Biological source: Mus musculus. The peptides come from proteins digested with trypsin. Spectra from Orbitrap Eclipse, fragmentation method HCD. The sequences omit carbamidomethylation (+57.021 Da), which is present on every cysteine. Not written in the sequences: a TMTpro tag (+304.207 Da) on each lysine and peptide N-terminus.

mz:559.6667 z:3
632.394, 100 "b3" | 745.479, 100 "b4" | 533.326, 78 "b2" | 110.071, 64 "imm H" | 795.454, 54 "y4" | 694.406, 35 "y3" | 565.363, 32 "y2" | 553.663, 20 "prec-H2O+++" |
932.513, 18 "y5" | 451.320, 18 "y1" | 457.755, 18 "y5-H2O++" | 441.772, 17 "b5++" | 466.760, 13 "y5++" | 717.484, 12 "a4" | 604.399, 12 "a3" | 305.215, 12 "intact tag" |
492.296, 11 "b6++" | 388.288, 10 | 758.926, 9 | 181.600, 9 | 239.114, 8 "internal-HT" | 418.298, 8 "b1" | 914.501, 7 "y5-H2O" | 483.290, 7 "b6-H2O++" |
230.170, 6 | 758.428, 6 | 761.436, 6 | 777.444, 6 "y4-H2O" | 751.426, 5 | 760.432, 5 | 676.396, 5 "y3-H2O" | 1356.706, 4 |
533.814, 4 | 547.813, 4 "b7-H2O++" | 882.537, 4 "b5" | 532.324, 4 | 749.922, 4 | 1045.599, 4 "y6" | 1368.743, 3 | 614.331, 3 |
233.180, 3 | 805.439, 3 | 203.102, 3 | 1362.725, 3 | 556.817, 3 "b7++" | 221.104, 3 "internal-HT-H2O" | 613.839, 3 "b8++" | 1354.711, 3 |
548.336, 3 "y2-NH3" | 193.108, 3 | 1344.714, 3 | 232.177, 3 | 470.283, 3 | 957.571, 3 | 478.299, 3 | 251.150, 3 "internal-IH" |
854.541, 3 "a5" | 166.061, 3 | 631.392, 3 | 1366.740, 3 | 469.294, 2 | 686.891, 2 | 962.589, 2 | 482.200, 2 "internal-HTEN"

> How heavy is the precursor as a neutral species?
1675.978 Da, the result of (m/z minus 1.00728) times 3.

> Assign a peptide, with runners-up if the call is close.
LDVIHTENK
Confidence in the match: very strong, 99%
Not ruled out: none found

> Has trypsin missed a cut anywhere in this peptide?
Zero missed sites.

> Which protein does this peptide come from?
Cyclin-dependent kinase 2 (Cdk2, P97377), residues 67 to 75.

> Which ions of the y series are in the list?
y1, y2, y3, y4, y5 and y6.